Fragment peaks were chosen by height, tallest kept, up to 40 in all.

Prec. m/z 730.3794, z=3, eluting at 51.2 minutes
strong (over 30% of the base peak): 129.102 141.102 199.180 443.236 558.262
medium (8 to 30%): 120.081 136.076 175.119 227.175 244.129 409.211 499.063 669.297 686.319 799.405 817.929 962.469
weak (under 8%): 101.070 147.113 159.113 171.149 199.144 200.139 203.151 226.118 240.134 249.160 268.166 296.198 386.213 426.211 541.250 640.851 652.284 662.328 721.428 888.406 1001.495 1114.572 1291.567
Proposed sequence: LISVDKEQSNIYLQN(+0.98)GPNR
Match probability: 0.99
PTMs: deamidation on N15 | Theoretical neutral mass: 2188.1124 Da | Mass error: +1.8 ppm | Intensity explained: 63% | Bond coverage: 9 of 18 | Neutral mass: 2188.116 Da
Matched peaks:
443.236	y4
199.180	a2
558.262	y5
686.319	y6
136.076	Y immonium
962.469	y8
799.405	y7
227.175	b2
175.119	y1
669.297	y6-NH3
244.129	int DK
101.070	Q immonium
1114.572	b10
386.213	y3
426.211	y4-NH3
296.198	b3-H2O

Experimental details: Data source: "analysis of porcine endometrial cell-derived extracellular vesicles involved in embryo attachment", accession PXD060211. The origin of the sample is Sus scrofa domesticus. Sample conditions: strain: primary endometrial cells; material: extracellular vesicles from cell culture medium; medium: DMEM without fetal bovine serum. The protease here was trypsin. The data come from Q Exactive.